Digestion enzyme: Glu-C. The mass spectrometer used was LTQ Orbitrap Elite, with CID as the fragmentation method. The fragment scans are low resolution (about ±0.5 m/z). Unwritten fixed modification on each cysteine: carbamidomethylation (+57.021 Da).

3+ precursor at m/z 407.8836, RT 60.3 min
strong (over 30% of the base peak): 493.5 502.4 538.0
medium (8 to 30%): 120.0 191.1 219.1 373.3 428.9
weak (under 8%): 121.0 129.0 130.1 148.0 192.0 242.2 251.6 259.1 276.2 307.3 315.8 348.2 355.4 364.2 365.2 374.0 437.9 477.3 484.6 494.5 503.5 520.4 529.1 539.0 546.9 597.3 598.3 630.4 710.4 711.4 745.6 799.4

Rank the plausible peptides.
FAEEDKILKE (99%)

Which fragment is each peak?
| m/z | ion |
|---|---|
| 120.0 | imm(F) |
| 148.0 | y1 |
| 191.1 | a2 |
| 219.1 | b2 |
| 259.1 | y2-NH3 |
| 276.2 | y2 |
| 315.8 | y5++ |
| 373.3 | y6++ |
| 428.9 | y7-H2O++ |
| 437.9 | y7++ |
| 477.3 | b4 |
| 493.5 | y8-H2O++ |
| 502.4 | y4 or y8++ |
| 538.0 | y9++ or b9++ |
| 630.4 | y5 |

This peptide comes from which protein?
Endoplasmic reticulum chaperone BiP (bip1, P36604), residues 553 to 562.

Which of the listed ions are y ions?
y1, y2, y5, y6 and y7.

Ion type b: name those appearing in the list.
b2 and b4.

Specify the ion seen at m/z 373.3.
That peak, m/z 373.3, is y6++: the last 6 residues (DKILKE), charge 2+.